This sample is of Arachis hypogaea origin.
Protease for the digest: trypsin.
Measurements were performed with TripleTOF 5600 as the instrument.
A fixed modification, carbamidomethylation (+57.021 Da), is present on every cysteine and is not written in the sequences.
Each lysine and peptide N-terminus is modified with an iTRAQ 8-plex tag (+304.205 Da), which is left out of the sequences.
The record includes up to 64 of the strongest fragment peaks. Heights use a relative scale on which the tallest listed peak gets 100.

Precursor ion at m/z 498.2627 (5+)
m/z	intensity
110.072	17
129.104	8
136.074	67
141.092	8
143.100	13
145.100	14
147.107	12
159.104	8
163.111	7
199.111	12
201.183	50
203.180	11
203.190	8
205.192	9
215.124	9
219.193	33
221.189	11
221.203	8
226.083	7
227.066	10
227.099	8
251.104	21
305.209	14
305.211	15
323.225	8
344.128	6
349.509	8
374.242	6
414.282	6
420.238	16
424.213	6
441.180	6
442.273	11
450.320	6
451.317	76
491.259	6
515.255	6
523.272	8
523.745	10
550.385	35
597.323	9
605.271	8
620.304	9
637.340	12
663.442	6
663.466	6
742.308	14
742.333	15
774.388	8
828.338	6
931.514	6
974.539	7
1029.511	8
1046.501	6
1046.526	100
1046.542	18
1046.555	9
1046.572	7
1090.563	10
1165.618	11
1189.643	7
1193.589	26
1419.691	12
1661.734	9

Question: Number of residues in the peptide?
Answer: The peptide is 15 residues long.

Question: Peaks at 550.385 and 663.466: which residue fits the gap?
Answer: The separation is 113.081, consistent with leucine or isoleucine (L/I) at residue mass 113.084.

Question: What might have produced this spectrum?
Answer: HFRGEDFPEQNYIVK
Conf.: almost certain

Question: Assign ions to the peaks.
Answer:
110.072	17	imm(H)
129.104	8	none
136.074	67	imm(Y)
141.092	8	none
143.100	13	none
145.100	14	none
147.107	12	none
159.104	8	none
163.111	7	none
199.111	12	int(PE-CO)
201.183	50	none
203.180	11	none
203.190	8	none
205.192	9	none
215.124	9	none
219.193	33	none
221.189	11	none
221.203	8	none
226.083	7	none
227.066	10	none
227.099	8	int(PE)
251.104	21	none
305.209	14	none
305.211	15	cleaved tag
323.225	8	none
344.128	6	none
349.509	8	b6+++
374.242	6	none
414.282	6	a1+
420.238	16	none
424.213	6	none
441.180	6	none
442.273	11	b1+
450.320	6	none
451.317	76	y1+
491.259	6	none
515.255	6	b6-NH3++
523.272	8	none
523.745	10	none
550.385	35	y2+
597.323	9	b7++
605.271	8	none
620.304	9	none
637.340	12	b8-NH3++
663.442	6	none
663.466	6	y3+
742.308	14	none
742.333	15	none
774.388	8	b10++
828.338	6	none
931.514	6	b5+
974.539	7	none
1029.511	8	b6-NH3+
1046.501	6	none
1046.526	100	b6+
1046.542	18	none
1046.555	9	none
1046.572	7	none
1090.563	10	none
1165.618	11	none
1189.643	7	none
1193.589	26	b7+
1419.691	12	b9+
1661.734	9	b11+

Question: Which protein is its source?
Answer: Formate dehydrogenase, mitochondrial (Ahy_A05g022553, A0A444Z225), residues 360 to 374.

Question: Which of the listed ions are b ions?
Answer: b1, b5, b6, b7, b9, b10 and b11.

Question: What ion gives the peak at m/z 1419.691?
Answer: At m/z 1419.691 the ion is b9+, which denotes the first 9 residues (HFRGEDFPE), charge 1+.